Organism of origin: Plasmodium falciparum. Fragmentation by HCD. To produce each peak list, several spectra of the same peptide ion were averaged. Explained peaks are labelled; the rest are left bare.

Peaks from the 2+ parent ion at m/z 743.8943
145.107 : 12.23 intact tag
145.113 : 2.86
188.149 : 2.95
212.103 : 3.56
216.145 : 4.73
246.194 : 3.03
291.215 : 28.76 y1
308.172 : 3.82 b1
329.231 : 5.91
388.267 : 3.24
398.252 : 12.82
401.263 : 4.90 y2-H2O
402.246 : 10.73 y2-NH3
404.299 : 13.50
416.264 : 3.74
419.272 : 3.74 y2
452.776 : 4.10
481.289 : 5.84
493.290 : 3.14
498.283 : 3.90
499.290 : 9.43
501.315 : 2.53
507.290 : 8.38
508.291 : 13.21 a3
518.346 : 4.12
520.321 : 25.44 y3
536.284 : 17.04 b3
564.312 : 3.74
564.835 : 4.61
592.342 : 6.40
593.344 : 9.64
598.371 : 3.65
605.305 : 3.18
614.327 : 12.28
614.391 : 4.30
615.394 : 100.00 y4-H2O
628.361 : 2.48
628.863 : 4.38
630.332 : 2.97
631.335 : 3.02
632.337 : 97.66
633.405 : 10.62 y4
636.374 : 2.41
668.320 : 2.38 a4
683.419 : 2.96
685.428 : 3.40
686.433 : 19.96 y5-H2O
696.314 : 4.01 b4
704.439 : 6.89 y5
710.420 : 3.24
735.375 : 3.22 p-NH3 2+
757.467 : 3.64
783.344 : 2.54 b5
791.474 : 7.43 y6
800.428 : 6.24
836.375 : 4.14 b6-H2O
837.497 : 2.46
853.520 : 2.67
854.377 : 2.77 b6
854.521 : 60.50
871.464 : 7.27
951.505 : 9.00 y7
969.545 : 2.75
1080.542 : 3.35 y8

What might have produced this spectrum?
[iTRAQ4plex]-YVEC[Carbamidomethyl]SALTQK[iTRAQ4plex]
Confidence: confident

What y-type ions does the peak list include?
y1, y2, y3, y4, y5, y6, y7 and y8.

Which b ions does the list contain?
b1, b3, b4, b5 and b6.